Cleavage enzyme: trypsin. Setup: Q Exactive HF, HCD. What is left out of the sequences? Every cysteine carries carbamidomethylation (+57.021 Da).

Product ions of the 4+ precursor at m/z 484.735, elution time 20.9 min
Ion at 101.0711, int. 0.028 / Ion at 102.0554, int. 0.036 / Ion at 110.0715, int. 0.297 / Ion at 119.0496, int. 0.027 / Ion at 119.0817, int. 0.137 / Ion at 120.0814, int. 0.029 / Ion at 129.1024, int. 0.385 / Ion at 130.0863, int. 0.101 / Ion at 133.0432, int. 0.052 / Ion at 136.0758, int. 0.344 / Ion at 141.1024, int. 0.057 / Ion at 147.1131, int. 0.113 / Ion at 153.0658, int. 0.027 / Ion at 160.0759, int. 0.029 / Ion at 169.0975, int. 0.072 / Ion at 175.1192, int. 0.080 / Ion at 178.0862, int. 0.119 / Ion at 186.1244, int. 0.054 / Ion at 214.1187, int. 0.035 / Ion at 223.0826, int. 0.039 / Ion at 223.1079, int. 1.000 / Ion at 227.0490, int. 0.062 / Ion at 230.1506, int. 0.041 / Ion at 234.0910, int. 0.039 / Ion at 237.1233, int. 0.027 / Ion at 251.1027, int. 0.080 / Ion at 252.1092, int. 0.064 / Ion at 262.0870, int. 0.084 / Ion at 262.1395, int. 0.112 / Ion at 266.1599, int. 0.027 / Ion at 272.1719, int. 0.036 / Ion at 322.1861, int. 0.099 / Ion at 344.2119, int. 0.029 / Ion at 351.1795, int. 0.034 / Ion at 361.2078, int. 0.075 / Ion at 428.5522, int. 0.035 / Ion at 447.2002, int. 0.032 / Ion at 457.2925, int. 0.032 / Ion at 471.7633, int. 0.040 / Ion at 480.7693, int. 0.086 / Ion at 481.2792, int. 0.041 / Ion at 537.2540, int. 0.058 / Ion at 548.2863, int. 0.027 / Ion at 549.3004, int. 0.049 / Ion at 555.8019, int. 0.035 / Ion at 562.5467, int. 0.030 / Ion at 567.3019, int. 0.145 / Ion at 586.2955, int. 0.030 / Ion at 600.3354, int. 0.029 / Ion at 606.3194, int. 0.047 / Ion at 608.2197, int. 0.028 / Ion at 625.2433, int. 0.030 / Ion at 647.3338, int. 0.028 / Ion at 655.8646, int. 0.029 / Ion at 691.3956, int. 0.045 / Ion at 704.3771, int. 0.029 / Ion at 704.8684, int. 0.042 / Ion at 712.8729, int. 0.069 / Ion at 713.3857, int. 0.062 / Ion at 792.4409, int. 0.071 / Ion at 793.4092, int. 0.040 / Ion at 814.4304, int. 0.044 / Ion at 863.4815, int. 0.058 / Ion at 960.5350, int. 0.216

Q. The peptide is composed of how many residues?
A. It has 17 residues.

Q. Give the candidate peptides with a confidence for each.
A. SYTCNVNHPATTTKVDK [99%]

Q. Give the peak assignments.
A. 223.1079 a2, 129.1024 y1-H2O, 136.0758 imm(Y), 110.0715 imm(H), 960.5350 y9, 147.1131 y1, 262.1395 y2, 130.0863 y1-NH3, 480.7693 y9++, 262.0870 int. TC, 251.1027 b2, 361.2078 y3, 169.0975 int. PA, 792.4409 y7, 712.8729 y13++, 252.1092 int. NH, 863.4815 y8, 141.1024 int. PA-CO, 186.1244 int. NV-CO, 133.0432 imm(C(cam)), 549.3004 y10++, 606.3194 y11++, 691.3956 y6, 230.1506 int. TK, 471.7633 y9-H2O++, 234.0910 int. TC-CO, 214.1187 int. NV, 351.1795 int. VNH, 600.3354 int. PATTTK, 655.8646 y12++, 704.3771 y13-NH3++, 608.2197 b5-H2O, 647.3338 y12-NH3++

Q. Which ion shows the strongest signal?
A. m/z 223.1079 is assigned as a2, that is, the first 2 residues (SY), charge 1+, minus CO.

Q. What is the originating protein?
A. Ig-like domain-containing protein (A0A4X1U028), residues 150 to 166; number of other genes with the same peptide: 15.

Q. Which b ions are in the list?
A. b2.